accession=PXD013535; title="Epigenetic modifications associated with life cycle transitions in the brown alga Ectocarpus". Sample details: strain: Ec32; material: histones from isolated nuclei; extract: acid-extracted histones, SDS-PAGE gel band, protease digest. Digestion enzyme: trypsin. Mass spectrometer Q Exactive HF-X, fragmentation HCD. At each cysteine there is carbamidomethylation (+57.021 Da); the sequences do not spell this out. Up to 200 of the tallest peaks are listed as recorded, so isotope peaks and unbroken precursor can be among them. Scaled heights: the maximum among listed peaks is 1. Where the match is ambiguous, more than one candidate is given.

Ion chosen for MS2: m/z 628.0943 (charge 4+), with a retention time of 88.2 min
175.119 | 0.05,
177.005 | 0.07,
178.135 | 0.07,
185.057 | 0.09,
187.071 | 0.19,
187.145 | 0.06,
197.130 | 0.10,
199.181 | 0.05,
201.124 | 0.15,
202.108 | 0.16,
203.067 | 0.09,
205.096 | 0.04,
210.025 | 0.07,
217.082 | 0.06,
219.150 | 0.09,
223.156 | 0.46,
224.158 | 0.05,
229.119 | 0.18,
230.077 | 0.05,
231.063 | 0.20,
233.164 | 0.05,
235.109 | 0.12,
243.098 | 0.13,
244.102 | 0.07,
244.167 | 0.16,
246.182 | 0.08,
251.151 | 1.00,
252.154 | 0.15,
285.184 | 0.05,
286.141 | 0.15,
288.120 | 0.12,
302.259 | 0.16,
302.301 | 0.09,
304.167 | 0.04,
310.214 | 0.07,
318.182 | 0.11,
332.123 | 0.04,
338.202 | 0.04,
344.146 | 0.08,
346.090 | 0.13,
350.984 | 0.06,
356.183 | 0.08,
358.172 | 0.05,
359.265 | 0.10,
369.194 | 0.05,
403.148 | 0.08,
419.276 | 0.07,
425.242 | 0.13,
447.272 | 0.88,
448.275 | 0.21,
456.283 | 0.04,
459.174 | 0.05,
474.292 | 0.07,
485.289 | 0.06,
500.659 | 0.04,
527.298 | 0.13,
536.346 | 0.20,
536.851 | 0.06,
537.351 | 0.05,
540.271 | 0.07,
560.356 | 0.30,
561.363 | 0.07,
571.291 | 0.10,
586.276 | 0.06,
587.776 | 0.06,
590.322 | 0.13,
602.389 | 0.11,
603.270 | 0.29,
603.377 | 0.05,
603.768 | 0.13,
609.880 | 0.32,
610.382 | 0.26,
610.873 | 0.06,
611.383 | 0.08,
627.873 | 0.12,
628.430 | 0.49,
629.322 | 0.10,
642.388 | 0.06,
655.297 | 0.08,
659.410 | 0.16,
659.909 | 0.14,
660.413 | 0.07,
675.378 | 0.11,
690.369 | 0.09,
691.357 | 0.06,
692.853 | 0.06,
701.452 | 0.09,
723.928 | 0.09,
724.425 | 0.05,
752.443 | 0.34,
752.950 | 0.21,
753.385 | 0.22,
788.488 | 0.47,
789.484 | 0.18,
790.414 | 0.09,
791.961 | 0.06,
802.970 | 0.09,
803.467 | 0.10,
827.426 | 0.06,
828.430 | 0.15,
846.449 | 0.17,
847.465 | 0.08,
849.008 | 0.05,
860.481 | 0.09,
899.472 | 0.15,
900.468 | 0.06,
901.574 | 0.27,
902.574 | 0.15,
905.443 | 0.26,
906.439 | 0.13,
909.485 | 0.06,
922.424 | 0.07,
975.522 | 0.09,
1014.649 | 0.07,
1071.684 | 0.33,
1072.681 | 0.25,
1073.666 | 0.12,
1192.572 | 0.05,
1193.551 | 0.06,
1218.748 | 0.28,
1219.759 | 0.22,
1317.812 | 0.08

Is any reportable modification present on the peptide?
No, none.

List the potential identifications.
1. HLPVIDDDTGEVFGLISVKDLVK, 0.99

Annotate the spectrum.
187.071: GE internal
197.130: PV internal
201.124: IS internal
203.067: DD-CO internal
205.096: FG internal
217.082: DT internal
223.156: a2
224.158: a2 13C
229.119: ID internal
231.063: DD internal
246.182: y2
251.151: b2
252.154: b2 13C
286.141: GEV internal
288.120: TGE internal
304.167: VFG internal
310.214: LPV internal
318.182: FGL internal
344.146: IDD internal
346.090: DDD internal
359.265: y3
403.148: DTGE internal
419.276: a4
425.242: PVID internal
447.272: b4
448.275: b4 13C
456.283: y4-H2O
459.174: IDDD internal
474.292: y4
536.346: y10++
536.851: y10++ 13C
537.351: y10++ 13C2
540.271: PVIDD internal
560.356: b5
561.363: b5 13C
587.776: b11-H2O++
602.389: y5
609.880: y11++
610.382: y11++ 13C
655.297: PVIDDD internal
659.410: y12++
659.909: y12++ 13C
660.413: y12++ 13C2
675.378: b6
701.452: y6
723.928: y13++
724.425: y13++ 13C
752.443: y14++
752.950: y14++ 13C
788.488: y7
790.414: b7
802.970: y15++
803.467: y15++ 13C
860.481: y16++
901.574: y8
902.574: y8 13C
905.443: b8
906.439: b8 13C
909.485: y17-NH3++
975.522: y18++
1014.649: y9
1071.684: y10
1072.681: y10 13C
1218.748: y11
1219.759: y11 13C
1317.812: y12

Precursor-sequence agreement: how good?
Calculated m/z 628.0942 implies an error of +0.2 ppm.

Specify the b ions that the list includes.
b2, b4, b5, b6, b7 and b8.

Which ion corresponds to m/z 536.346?
The peak at m/z 536.346 is the ion y10++, which here means the last 10 residues (GLISVKDLVK), charge 2+.

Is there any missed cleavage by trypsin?
Missed cleavage count: 1; located after K19.